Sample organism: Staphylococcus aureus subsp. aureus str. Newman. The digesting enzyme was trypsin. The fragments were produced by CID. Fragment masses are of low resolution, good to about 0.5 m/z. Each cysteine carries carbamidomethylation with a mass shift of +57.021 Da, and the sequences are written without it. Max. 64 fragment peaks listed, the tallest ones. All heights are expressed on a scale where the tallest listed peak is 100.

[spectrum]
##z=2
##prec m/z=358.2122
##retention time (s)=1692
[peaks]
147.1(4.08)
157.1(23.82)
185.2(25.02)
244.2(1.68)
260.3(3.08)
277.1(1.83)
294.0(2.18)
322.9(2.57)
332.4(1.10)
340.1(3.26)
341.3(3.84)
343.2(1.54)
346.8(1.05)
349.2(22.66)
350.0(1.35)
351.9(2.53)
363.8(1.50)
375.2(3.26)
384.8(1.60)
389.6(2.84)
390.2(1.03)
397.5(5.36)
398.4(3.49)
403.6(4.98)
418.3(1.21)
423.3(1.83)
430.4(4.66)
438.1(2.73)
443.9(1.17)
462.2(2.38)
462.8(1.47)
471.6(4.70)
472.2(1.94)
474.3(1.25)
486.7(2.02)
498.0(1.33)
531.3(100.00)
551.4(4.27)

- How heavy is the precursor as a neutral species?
  The value is 714.410 Da, the product of (m/z − 1.00728) and 2.

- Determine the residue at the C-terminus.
  K (lysine).

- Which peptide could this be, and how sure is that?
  {"AIGVMPK": 0.99}

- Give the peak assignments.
  147.1 -> y1, 157.1 -> a2, 185.2 -> b2, 322.9 -> y6++, 341.3 -> b4, 349.2 -> p-H2O++, 375.2 -> y3, 531.3 -> y5, 551.4 -> b6-H2O

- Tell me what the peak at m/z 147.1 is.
  It is y1 at m/z 147.1: the last residue (K), charge 1+.

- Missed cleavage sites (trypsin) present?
  Missed sites: 0.